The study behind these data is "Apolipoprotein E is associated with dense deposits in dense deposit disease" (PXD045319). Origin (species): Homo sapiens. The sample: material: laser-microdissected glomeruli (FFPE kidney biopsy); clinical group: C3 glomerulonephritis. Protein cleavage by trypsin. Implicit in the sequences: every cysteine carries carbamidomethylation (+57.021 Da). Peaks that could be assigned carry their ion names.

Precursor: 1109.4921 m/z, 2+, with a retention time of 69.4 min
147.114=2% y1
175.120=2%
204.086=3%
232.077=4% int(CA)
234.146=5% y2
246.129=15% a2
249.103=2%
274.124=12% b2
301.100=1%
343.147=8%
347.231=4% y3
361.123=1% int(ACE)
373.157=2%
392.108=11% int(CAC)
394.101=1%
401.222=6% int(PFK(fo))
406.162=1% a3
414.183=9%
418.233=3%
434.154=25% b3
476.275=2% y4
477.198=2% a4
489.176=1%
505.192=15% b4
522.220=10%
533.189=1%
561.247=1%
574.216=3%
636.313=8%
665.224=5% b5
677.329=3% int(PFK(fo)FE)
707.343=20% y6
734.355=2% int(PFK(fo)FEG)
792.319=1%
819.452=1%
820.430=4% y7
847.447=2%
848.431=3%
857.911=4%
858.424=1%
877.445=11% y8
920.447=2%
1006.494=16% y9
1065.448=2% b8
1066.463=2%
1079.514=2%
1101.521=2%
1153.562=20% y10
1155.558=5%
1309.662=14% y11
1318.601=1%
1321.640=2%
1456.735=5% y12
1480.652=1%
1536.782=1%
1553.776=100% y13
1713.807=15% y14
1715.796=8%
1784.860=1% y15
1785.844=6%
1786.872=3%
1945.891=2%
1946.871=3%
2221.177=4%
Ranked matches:
  CLCACPFK(fo)FEGIACEISK 90%
PTMs: formylation on K8; Chemical formula: C95H148N24O29S4; Calculated mass: 2216.9727 Da; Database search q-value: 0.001; Protein match: Complement component C9 (C9, P02748); Species: Homo sapiens